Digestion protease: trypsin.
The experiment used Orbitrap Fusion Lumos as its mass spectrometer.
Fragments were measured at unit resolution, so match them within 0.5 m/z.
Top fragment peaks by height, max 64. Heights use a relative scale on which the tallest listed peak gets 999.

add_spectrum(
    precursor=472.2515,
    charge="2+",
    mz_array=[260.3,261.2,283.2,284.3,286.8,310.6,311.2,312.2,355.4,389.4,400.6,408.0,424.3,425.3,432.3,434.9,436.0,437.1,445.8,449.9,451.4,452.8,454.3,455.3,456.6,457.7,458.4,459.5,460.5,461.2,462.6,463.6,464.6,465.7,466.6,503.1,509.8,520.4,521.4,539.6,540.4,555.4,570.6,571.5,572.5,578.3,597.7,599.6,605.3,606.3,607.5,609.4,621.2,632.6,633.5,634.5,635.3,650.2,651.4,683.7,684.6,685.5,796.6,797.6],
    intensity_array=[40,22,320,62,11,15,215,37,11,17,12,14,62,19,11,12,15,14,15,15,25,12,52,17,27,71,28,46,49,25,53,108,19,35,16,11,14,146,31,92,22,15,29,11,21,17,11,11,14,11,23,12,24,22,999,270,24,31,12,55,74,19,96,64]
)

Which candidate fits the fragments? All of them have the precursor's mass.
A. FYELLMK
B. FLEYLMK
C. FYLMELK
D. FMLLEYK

Best fit: C
In terms of matched b and y ions, the counts are 4 for A, 4 for B, 10 for C and 4 for D.

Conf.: 0.99
Peaks accounted for: y2 = 260.3, y4 = 520.4, y5 = 633.5, y6 = 796.6, b2 = 311.2, b3 = 424.3, a2 = 283.2, precursor-H2O++ = 463.6, b3 iso1 = 425.3, y4 iso1 = 521.4, y5 iso1 = 634.5